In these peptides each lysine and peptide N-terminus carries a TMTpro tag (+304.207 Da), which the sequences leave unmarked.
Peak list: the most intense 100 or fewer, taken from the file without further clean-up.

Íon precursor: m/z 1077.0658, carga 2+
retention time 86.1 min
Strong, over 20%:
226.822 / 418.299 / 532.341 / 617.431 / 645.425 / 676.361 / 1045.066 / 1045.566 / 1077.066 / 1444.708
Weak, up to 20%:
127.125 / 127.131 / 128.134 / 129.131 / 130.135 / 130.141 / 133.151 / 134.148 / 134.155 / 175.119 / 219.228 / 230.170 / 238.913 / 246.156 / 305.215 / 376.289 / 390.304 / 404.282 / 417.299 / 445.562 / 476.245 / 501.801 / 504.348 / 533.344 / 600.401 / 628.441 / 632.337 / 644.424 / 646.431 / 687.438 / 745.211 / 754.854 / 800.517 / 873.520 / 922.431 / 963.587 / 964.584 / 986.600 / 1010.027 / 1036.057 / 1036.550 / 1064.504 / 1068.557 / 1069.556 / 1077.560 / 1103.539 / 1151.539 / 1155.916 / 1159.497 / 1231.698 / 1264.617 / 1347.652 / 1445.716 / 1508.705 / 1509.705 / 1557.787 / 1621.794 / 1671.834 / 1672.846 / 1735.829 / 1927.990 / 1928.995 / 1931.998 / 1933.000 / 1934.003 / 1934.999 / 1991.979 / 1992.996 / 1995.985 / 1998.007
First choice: LNIPM(ox)LSAAMDTVTEAR
Reliability: 99%
Intensity explained: 74%
Bonds covered: 11 of 16
Observed mass: 2152.117 Da
Order taken from the database: P4-M5, M10-D11, T12-V13, T14-E15
Labelled peaks:
* 175.119 = y1 +R
* 246.156 = y2 +A
* 476.245 = y4 +TE
* 676.361 = y6 +TV
* 922.431 = y8 +MD
* 1064.504 = y10 +AA
* 1151.539 = y11 +S
* 1264.617 = y12 +L
* 1508.705 = y14 +PM(ox)
* 754.854 = y14²⁺
* 1621.794 = y15 +I
* 1735.829 = y16 +N
* 418.299 = b1 +L
* 532.341 = b2 +N
* 645.425 = b3 +I
* 1231.698 = b9
* 1347.652 = y13-CH4SO
* 1444.708 = y14-CH4SO
* 1557.787 = y15-CH4SO
* 1671.834 = y16-CH4SO
* 390.304 = a1
* 504.348 = a2
* 617.431 = a3
* 1045.066 = parent-CH4SO²⁺
* 1068.557 = parent-NH3²⁺
* 1077.066 = parent²⁺
* 305.215 = intact tag
* 127.125 = reporter ion
* 127.131 = reporter ion
* 128.134 = reporter ion
* 129.131 = reporter ion
* 130.135 = reporter ion
* 130.141 = reporter ion
* 133.151 = reporter ion
* 134.148 = reporter ion
* 134.155 = reporter ion
* 533.344 = b2 iso1
* 646.431 = b3 iso1
* 1045.566 = parent-CH4SO²⁺ iso1
* 1077.560 = parent²⁺ iso1
* 1445.716 = y14-CH4SO iso1
* 1509.705 = y14 iso1
* 1672.846 = y16-CH4SO iso1

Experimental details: Enzyme: trypsin. Data were collected on Orbitrap Fusion Lumos.